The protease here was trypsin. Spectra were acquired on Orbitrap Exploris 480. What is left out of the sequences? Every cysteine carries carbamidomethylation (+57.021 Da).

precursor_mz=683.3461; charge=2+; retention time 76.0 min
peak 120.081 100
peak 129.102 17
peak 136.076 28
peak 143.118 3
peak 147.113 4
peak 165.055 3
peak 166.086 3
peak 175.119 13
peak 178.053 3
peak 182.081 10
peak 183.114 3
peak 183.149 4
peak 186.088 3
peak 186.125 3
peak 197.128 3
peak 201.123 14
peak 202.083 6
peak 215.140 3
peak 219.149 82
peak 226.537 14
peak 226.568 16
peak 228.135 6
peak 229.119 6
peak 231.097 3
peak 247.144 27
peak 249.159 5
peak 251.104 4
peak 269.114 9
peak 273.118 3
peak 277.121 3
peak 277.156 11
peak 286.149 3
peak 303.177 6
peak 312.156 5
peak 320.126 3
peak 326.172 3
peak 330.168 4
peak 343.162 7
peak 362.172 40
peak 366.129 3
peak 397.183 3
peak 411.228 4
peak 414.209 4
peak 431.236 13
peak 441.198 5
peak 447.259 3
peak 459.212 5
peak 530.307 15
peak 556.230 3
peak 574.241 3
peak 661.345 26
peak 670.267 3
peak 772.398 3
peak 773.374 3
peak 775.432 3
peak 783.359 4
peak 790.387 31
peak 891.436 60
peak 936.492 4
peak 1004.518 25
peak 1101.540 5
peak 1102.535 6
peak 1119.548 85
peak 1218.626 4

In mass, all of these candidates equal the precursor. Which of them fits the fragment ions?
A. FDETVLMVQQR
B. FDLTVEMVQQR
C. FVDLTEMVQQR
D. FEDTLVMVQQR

Option C.

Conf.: high
Ions assigned:
175.119 → y(1)
303.177 → y(2)
431.236 → y(3)
530.307 → y(4)
661.345 → y(5)
790.387 → y(6)
891.436 → y(7)
1004.518 → y(8)
1119.548 → y(9)
1218.626 → y(10)
247.144 → b(2)
362.172 → b(3)
286.149 → y(2)-NH3
414.209 → y(3)-NH3
1101.540 → y(9)-H2O
219.149 → a(2)
197.128 → int LT-H2O
201.123 → int DL-CO
215.140 → int LT
228.135 → int VQ
229.119 → int DL
231.097 → int TE
312.156 → int DLT-H2O
330.168 → int DLT
459.212 → int DLTE
120.081 → immonium F
1102.535 → y(9)-H2O M+1